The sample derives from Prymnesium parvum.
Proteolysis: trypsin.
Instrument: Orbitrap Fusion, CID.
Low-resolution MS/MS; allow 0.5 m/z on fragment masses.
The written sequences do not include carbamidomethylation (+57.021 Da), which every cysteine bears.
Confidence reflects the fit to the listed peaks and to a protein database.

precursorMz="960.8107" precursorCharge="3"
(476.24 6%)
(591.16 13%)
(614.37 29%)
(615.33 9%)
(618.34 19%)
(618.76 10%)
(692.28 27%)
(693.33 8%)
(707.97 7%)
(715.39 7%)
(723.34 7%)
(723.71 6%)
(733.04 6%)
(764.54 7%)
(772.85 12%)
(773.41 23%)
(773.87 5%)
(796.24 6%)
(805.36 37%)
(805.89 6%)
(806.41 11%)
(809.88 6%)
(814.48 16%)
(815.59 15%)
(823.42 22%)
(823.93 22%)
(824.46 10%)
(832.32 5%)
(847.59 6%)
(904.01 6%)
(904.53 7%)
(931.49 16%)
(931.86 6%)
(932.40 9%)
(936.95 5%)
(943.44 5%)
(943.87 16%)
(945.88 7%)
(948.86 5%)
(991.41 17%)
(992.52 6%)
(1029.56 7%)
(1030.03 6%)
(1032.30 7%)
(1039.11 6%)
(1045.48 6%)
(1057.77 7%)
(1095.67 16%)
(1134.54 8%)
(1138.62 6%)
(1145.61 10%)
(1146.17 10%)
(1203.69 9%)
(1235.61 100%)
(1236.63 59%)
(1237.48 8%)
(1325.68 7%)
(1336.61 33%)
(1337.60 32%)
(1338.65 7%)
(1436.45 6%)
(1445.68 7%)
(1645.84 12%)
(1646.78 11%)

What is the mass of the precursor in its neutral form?
2879.410 Da, which is the difference m/z − 1.00728 multiplied by 3.

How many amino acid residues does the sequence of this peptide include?
Residue count: 27.

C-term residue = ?
The residue is arginine (R).

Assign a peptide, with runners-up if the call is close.
KLVCIPTTSGTASEVTPFSVITDDEGR (0.99)

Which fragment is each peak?
476.24 [y4]; 591.16 [y5]; 692.28 [y6]; 805.36 [y7]; 904.53 [y8]; 991.41 [y9]; 1138.62 [y10]; 1235.61 [y11]; 618.34 [y11^2]; 1336.61 [y12]; 614.37 [b5]; 1445.68 [b14]; 723.34 [b14^2]; 772.85 [b15^2]; 1645.84 [b16]; 823.42 [b16^2]; 1145.61 [b22^2]; 814.48 [b16-H2O^2]; 992.52 [y9 13C]; 1236.63 [y11 13C]; 1337.60 [y12 13C]; 1646.78 [b16 13C]

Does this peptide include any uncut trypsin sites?
The sequence shows 1: after K1.

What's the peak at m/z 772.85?
m/z 772.85 = b15^2; the first 15 residues (KLVCIPTTSGTASEV), charge 2+.

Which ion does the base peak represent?
The signal at m/z 1235.61 corresponds to y11, namely the last 11 residues (PFSVITDDEGR), charge 1+.